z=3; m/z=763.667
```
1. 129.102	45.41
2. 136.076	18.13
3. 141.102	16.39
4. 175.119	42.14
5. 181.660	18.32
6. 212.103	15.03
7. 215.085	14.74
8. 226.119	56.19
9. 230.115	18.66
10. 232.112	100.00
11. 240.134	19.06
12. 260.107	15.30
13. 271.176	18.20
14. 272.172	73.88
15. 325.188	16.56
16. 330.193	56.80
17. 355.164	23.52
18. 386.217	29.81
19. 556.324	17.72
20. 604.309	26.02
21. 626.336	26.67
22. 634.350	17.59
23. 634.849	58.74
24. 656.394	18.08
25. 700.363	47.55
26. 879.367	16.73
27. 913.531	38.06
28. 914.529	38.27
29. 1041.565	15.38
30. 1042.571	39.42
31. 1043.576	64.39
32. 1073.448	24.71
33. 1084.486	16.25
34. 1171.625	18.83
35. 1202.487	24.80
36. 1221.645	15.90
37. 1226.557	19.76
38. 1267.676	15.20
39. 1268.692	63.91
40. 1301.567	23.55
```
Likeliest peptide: C[Carbamidomethyl]VNEGETVVVEGHC[Carbamidomethyl]DGVSADR
Confidence: highly likely
Other possibilities: nothing close
Mods: carbamidomethylation on C1 and carbamidomethylation on C14
Chemical formula: C90H145N29O37S2
Cleavages seen: 7 of 20
Source protein: SnoaL-like domain-containing protein (Rv0141c, P96818)
Protein positions: 72-92
Organism: Mycobacterium tuberculosis
Precursor neutral mass: 2287.979 Da
Stretches of unproven order: C1-V2, N3-V9, G12-H13, C14-D15, G16-D20
Fragment matches: y1 (175.119) | y6 (604.309) | y8 (879.367) | y10 (1073.448) | y11 (1202.487) | y12 (1301.567) | b2 (260.107) | a2 (232.112)

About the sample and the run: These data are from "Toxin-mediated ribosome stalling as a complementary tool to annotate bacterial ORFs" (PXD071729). Organism(s): Mycobacterium tuberculosis H37Rv. The peptides result from digestion with trypsin. The measurements were made on Orbitrap Eclipse.